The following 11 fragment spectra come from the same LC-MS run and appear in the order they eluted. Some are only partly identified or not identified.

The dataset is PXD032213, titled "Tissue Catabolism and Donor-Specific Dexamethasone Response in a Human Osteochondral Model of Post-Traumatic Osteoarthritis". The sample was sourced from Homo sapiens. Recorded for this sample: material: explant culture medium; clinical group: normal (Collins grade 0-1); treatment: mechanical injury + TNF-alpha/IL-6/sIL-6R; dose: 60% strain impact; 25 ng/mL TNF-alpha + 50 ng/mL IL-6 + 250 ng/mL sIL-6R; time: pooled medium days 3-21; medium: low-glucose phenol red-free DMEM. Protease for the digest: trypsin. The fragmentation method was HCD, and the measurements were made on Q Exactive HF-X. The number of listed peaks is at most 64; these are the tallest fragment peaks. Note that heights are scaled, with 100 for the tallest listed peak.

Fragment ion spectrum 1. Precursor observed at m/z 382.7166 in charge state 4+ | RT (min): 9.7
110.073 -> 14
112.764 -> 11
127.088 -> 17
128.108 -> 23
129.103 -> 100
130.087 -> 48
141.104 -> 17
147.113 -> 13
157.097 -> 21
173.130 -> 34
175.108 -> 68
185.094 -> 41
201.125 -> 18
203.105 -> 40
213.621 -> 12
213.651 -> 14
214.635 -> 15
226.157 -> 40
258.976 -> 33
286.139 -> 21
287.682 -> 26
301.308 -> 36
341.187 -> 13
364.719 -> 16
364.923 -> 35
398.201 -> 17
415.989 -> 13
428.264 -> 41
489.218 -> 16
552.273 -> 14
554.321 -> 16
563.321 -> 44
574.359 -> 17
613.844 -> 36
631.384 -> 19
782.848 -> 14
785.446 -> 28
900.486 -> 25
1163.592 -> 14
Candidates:
* VTTTPKN[+0.9840]GPGPTKTK: good, 95%
Cleavages seen: 9 of 14
Taxon: Homo sapiens
Annotation:
129.103 → y1-H2O
130.087 → y1-NH3
147.113 → y1
173.130 → a2
201.125 → b2
287.682 → y5^2
364.719 → y7^2
554.321 → y11-H2O^2
563.321 → y11^2
574.359 → y5
613.844 → y12^2
631.384 → y6
785.446 → y8
900.486 → y9

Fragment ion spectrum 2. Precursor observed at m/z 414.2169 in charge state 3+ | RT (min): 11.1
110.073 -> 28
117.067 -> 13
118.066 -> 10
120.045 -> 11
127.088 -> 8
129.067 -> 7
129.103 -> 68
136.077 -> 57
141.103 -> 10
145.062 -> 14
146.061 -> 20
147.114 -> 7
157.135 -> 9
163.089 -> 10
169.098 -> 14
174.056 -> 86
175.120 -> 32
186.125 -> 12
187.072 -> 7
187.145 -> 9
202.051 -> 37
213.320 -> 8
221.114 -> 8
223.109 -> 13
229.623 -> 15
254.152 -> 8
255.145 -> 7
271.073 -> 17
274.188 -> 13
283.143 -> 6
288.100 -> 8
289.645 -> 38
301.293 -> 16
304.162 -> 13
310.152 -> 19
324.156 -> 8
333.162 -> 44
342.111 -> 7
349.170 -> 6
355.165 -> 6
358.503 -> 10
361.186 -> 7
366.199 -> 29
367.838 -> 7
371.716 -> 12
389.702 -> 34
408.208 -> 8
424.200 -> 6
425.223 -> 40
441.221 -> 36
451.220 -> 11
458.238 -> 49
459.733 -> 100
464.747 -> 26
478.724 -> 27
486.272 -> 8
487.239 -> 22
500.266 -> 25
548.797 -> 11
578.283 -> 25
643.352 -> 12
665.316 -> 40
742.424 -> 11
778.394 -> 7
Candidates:
* SGPAGEVGKPGER: firm, 99%
Cleavages seen: 9 of 12
Taxon: Homo sapiens
Annotation:
117.067 → a2
145.062 → b2
175.120 → y1
229.623 → y4^2
304.162 → y2
361.186 → y3
366.199 → y11^3
371.716 → y7^2
408.208 → parent-H2O^3
458.238 → y4
464.747 → y9^2
500.266 → y10^2
548.797 → y11^2
643.352 → y6
742.424 → y7

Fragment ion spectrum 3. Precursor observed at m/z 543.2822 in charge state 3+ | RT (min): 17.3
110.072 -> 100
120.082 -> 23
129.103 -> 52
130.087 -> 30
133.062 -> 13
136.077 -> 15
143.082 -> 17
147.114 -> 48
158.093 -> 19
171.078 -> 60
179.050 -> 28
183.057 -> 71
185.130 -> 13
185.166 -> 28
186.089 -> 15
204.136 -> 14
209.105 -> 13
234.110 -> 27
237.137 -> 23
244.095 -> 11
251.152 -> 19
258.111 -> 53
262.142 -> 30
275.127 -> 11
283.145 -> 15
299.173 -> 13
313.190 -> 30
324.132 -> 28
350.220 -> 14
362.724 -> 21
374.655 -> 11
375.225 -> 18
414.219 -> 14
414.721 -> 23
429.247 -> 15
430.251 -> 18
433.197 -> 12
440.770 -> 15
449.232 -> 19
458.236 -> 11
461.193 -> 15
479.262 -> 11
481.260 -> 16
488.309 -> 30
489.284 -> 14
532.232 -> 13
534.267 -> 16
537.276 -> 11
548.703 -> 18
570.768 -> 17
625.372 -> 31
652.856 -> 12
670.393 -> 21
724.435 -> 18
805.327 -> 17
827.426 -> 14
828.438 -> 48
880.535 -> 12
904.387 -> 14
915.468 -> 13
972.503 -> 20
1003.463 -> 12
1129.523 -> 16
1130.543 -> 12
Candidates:
* ADHHATN[+0.9840]GVVHLIDK: good, 95%
Cleavages seen: 12 of 14
Taxon: Homo sapiens
Annotation:
110.072 → H immonium
129.103 → y1-H2O
130.087 → y1-NH3
147.114 → y1
262.142 → y2
313.190 → y5^2
324.132 → b3
350.220 → int(VHL)
362.724 → y6^2
374.655 → b7^2
375.225 → y3
433.197 → a4
440.770 → y8^2
461.193 → b4
479.262 → int(HLID)
481.260 → y13^3
488.309 → y4
489.284 → y9-H2O^2
532.232 → b5
537.276 → parent-H2O^3
570.768 → b11^2
625.372 → y5
652.856 → y12^2
724.435 → y6
805.327 → b8
880.535 → y8
904.387 → b9
1003.463 → b10

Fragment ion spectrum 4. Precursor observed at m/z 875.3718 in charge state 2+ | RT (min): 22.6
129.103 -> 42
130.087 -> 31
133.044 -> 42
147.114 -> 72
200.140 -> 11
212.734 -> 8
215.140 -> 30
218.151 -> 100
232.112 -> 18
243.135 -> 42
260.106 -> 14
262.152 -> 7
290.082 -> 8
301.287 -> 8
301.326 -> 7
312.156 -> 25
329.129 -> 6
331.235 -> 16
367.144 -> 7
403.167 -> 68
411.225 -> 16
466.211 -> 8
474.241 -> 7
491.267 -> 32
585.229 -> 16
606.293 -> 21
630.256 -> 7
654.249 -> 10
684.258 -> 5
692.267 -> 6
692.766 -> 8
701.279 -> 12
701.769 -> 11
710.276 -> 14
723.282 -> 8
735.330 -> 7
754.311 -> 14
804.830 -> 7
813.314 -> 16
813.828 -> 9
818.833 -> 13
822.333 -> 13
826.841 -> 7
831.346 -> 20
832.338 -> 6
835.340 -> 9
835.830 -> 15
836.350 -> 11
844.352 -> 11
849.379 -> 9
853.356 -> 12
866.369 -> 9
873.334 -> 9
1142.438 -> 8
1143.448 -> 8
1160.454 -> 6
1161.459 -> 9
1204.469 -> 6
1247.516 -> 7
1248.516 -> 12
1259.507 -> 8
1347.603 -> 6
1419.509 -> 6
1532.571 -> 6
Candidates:
* IEC[+57.0215]VSAETTEDC[+57.0215]IAK and an aluminium ion in place of three protons (+23.958 Da), position not fixed by the fragments: good, 90%
Taxon: Homo sapiens
Annotation:
129.103 → y1-H2O
130.087 → y1-NH3
133.044 → C(cam) immonium
147.114 → y1
200.140 → y2-H2O
215.140 → a2
218.151 → y2
232.112 → int(C[+57.0215]V-CO)
243.135 → b2
260.106 → int(C[+57.0215]V)
290.082 → int(EC[+57.0215])
331.235 → y3
403.167 → b3
474.241 → y4-NH3
491.267 → y4
606.293 → y5
735.330 → y6
754.311 → y13^2
813.314 → b7
818.833 → y14^2
866.369 → parent-H2O^2
1143.448 → y10-H2O
1161.459 → y10
1248.516 → y11
1419.509 → b12
1532.571 → b13

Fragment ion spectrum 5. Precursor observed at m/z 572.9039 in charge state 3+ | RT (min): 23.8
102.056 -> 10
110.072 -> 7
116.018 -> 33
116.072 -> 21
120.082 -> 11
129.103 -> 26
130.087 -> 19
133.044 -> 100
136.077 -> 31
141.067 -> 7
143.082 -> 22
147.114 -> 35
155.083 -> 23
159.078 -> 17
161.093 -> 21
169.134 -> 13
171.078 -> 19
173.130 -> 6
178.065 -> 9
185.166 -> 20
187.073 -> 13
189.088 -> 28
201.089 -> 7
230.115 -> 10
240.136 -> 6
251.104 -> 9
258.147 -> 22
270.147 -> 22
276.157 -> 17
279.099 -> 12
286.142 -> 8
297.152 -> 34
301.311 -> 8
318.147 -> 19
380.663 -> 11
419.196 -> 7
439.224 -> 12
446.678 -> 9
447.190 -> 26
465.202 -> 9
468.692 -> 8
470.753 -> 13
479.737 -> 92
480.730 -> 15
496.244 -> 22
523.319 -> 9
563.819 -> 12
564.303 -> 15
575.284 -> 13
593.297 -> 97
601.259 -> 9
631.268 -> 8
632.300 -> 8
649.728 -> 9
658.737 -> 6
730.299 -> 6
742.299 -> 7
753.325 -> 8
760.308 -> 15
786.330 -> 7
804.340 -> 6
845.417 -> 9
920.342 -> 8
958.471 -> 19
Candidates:
* STVISYEC[+57.0215]C[+57.0215]PGYEK and an aluminium ion in place of three protons (+23.958 Da), position not fixed by the fragments: good, 90%
Taxon: Homo sapiens
Annotation:
102.056 → E immonium
129.103 → y1-H2O
130.087 → y1-NH3
133.044 → C(cam) immonium
136.077 → Y immonium
147.114 → y1
161.093 → a2
171.078 → b2-H2O
189.088 → b2
258.147 → y2-H2O
270.147 → b3-H2O
276.157 → y2
297.152 → y5^2
318.147 → int(PGY)
439.224 → y3
447.190 → int(PGYE)
496.244 → y4
575.284 → y5-H2O
593.297 → y5
649.728 → y10-H2O^2
658.737 → y10^2
753.325 → y6
786.330 → b7-H2O
804.340 → b7

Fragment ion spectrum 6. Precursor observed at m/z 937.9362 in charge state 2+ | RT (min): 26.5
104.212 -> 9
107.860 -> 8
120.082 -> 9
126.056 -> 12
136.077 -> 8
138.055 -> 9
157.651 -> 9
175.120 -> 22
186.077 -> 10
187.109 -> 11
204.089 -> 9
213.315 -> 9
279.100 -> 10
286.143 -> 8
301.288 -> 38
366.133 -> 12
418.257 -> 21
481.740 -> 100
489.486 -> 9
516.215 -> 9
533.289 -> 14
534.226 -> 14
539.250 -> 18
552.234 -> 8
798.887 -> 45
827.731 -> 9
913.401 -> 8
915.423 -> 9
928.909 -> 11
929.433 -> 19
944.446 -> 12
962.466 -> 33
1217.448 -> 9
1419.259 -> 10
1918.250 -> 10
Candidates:
* YDSVSVFN[+0.9840]GAVSDDSRR: firm, 99%
Cleavages seen: 8 of 16
Taxon: Homo sapiens
Annotation:
120.082 → F immonium
136.077 → Y immonium
175.120 → y1
187.109 → int(SV)
279.100 → b2
366.133 → b3
418.257 → y3
481.740 → y9^2
533.289 → y4
534.226 → b5-H2O
539.250 → y10^2
552.234 → b5
798.887 → y15^2
913.401 → b8
929.433 → parent-NH3^2
944.446 → y9-H2O
962.466 → y9

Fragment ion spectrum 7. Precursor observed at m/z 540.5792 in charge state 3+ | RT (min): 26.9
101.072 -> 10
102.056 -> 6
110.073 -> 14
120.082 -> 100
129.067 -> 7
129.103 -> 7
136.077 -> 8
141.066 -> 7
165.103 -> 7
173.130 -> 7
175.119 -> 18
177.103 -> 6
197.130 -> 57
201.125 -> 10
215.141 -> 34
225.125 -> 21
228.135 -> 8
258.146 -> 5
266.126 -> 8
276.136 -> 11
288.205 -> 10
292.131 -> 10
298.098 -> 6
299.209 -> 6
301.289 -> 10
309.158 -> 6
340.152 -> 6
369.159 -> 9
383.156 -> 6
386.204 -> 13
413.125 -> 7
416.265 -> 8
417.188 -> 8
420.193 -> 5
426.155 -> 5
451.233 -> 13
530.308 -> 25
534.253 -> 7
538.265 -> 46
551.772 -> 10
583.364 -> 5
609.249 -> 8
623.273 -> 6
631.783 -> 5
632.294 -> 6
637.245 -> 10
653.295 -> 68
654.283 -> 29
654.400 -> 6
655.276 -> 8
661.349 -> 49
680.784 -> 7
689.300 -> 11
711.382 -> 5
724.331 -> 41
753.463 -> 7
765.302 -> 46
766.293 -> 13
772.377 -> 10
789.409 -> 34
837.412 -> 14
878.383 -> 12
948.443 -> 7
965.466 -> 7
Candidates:
* ELDC[+57.0215]HQLADSFRE: firm, 99%
Cleavages seen: 9 of 12
Taxon: Homo sapiens
Annotation:
101.072 → Q immonium
102.056 → a1
110.073 → H immonium
120.082 → F immonium
215.141 → a2
225.125 → b2-H2O
266.126 → int(HQ)
298.098 → int(C[+57.0215]H)
340.152 → b3-H2O
383.156 → b6-H2O^2
413.125 → int(DC[+57.0215]H)
426.155 → int(C[+57.0215]HQ)
451.233 → y3
538.265 → y4
551.772 → y9^2
623.273 → y10-NH3^2
631.783 → y10^2
637.245 → b5-H2O
653.295 → y5
680.784 → y11-NH3^2
689.300 → y11^2
724.331 → y6
765.302 → b6-H2O
766.293 → b6-NH3
837.412 → y7
878.383 → b7-H2O
948.443 → y8-NH3
965.466 → y8

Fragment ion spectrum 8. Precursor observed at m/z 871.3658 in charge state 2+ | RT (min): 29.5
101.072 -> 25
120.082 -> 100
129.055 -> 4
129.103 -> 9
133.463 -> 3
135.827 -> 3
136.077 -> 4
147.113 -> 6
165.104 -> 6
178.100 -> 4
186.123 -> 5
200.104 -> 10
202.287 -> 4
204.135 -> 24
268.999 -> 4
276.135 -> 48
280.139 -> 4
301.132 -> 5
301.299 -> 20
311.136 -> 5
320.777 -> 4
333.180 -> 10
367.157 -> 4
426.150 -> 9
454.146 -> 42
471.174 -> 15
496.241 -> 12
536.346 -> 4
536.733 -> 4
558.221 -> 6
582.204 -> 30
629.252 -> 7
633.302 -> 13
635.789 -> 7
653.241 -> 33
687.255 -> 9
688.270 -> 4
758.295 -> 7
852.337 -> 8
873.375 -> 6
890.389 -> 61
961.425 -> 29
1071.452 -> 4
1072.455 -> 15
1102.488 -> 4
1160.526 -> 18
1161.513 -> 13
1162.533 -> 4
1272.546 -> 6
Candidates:
* C[+39.9949]YFQAQAPC[+57.0215]HYEGK: fair, 70%
Annotation:
101.072 → Q immonium
120.082 → F immonium
129.103 → y1-H2O
136.077 → Y immonium
147.113 → y1
186.123 → y2-H2O
200.104 → int(QA)
204.135 → y2
276.135 → int(FQ)
301.132 → int(HY)
333.180 → y3
426.150 → a3
454.146 → b3
496.241 → y4
536.733 → y9-NH3^2
582.204 → b4
633.302 → y5
635.789 → y11-H2O^2
653.241 → b5
687.255 → int(PC[+57.0215]HYE)
852.337 → b7
890.389 → y7
961.425 → y8
1072.455 → y9-NH3
1160.526 → y10

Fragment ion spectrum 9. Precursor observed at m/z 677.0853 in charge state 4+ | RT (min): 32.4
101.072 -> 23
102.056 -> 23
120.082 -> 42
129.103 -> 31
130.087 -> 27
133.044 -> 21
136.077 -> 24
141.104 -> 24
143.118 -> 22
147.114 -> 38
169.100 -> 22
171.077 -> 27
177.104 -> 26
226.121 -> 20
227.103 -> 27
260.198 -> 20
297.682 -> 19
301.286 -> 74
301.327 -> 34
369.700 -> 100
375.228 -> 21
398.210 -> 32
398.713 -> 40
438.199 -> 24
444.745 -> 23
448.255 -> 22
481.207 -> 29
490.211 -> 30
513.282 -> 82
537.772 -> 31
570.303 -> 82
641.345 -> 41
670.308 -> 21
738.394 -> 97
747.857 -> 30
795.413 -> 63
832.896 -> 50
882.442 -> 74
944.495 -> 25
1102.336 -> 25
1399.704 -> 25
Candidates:
* GFTGLQGLP[+15.9949]GPP[+15.9949]GPSGDQGASGPAGPSGPR: speculative, 30%
Annotation:
101.072 → Q immonium
120.082 → F immonium
141.104 → int(PA-CO)
169.100 → int(PA)
171.077 → int(P[+15.9949]G)
177.104 → a2
226.121 → int(GPA)
369.700 → y8^2
398.210 → y9^2
438.199 → int(P[+15.9949]GPP[+15.9949]G)
513.282 → y5
570.303 → y6
641.345 → y7
738.394 → y8
747.857 → y17^2
795.413 → y9
832.896 → y19^2
882.442 → y10
944.495 → b10

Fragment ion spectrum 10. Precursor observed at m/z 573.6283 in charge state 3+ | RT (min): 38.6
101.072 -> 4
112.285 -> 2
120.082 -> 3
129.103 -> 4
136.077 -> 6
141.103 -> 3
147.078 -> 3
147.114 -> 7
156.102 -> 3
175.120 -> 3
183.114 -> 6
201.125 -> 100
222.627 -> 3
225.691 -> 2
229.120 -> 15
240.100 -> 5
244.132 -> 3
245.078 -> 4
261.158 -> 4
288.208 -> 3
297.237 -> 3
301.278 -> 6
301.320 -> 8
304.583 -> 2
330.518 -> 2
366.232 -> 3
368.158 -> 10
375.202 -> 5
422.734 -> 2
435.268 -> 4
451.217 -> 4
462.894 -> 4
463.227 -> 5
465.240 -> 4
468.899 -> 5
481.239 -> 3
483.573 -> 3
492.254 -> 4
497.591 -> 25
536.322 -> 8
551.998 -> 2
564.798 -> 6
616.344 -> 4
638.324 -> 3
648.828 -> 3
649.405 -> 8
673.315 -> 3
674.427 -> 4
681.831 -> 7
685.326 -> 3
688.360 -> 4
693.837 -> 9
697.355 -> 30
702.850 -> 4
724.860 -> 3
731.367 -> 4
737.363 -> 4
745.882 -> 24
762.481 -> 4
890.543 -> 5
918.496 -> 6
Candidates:
* DLPPDTTLLDLQNNK with a sodium ion in place of a proton (+21.982 Da); the site is not settled: good, 90%
Taxon: Homo sapiens
Annotation:
101.072 → Q immonium
129.103 → y1-H2O
147.114 → y1
201.125 → a2
229.120 → b2
244.132 → y2-NH3
261.158 → y2
375.202 → y3
422.734 → y7^2
465.240 → y12^3
497.591 → y13^3
616.344 → y5
648.828 → y11^2
697.355 → y12^2
731.367 → y6
737.363 → y13-NH3^2
745.882 → y13^2

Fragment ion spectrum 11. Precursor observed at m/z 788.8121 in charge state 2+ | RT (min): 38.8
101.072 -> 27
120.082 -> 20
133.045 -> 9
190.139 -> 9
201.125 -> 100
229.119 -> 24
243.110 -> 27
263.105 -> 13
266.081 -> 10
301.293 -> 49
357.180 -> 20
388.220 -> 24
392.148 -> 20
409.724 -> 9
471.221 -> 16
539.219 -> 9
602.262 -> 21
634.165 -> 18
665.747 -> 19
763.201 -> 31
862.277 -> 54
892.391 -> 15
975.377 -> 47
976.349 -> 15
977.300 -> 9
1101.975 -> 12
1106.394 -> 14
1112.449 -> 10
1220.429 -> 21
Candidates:
* DIQNMIVEEC[+57.0215]GC[+57.0215]S plus a sodium ion in place of a proton (+21.982 Da), site not determined: good, 90%
Taxon: Homo sapiens
Annotation:
101.072 → Q immonium
133.045 → C(cam) immonium
201.125 → a2
229.119 → b2
243.110 → int(QN)
266.081 → y2
357.180 → b3
471.221 → b4
602.262 → b5
634.165 → y5
763.201 → y6
862.277 → y7
1106.394 → y9
1220.429 → y10